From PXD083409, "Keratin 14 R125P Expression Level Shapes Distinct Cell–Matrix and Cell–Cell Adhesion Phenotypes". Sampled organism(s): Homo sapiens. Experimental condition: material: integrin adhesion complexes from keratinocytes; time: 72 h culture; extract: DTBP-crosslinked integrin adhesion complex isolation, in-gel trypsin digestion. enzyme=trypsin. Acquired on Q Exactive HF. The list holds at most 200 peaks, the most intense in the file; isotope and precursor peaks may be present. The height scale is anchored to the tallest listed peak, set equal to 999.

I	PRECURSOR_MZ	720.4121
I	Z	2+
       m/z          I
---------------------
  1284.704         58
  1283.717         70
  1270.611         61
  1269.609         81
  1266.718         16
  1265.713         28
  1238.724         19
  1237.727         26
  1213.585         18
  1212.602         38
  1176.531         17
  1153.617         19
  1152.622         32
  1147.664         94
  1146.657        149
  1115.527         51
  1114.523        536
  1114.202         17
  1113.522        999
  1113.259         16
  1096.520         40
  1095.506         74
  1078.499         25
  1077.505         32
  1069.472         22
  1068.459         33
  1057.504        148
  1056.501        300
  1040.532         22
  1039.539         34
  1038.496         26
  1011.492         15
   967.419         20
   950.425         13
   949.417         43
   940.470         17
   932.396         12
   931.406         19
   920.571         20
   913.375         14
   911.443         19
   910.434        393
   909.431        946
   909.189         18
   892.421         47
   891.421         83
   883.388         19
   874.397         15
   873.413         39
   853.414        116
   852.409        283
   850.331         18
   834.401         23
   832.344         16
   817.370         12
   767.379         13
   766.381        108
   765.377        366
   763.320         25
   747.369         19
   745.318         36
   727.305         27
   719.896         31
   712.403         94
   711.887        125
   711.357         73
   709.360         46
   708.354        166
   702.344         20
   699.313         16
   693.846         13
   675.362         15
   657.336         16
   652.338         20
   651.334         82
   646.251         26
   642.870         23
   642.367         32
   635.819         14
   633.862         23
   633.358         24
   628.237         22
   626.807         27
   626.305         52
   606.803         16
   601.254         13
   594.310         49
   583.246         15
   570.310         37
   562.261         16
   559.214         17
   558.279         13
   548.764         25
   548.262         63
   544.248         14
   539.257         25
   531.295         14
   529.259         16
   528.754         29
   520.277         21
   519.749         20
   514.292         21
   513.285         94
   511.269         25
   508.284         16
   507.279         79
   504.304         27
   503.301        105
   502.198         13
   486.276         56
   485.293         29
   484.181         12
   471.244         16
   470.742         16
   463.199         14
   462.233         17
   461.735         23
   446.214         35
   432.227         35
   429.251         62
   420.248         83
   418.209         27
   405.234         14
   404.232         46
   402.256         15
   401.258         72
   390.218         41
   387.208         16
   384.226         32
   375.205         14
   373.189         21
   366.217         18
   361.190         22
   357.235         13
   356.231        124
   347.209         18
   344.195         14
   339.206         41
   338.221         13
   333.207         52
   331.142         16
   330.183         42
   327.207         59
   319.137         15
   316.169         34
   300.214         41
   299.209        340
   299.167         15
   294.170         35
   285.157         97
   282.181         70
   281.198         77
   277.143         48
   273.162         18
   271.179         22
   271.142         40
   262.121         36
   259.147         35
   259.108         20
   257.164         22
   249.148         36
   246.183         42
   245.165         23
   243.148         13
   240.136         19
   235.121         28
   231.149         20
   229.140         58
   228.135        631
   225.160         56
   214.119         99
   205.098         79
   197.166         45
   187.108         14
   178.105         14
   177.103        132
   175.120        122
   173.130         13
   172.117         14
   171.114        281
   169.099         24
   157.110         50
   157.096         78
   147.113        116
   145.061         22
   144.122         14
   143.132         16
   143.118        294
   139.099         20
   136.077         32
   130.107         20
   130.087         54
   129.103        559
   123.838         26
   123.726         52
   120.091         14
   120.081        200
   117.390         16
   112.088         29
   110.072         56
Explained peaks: 110.07 immonium H, 112.09 immonium R-NH3, 136.08 immonium Y, 157.11 y1-H2O, 175.12 y1, 271.18 y2-NH3, 277.14 b2-NH3, 294.17 b2, 461.74 b8-H2O++, 462.23 b8-H2O++ isotope, 470.74 b8++, 471.24 b8++ isotope, 511.27 b9-H2O++, 520.28 b9++, 633.36 b11++, 633.86 b11++ isotope, 642.37 y11++, 642.87 y11++ isotope, 920.57 y8, 940.47 b8, 1039.54 b9, 1146.66 y10, 1147.66 y10 isotope, 1152.62 b10, 1153.62 b10 isotope, 1265.71 b11, 1266.72 b11 isotope, 1283.72 y11
Sequence: RHPEYAVSVLLR 90%
Modified residues: none
Molecular formula: C65H106N20O17
Precursor error: +3.6 ppm
Matched intensity: 8%
Protein's organism: Bos taurus
Measured neutral mass: 1438.810 Da
Order taken from the database: P3-E4, Y5-S8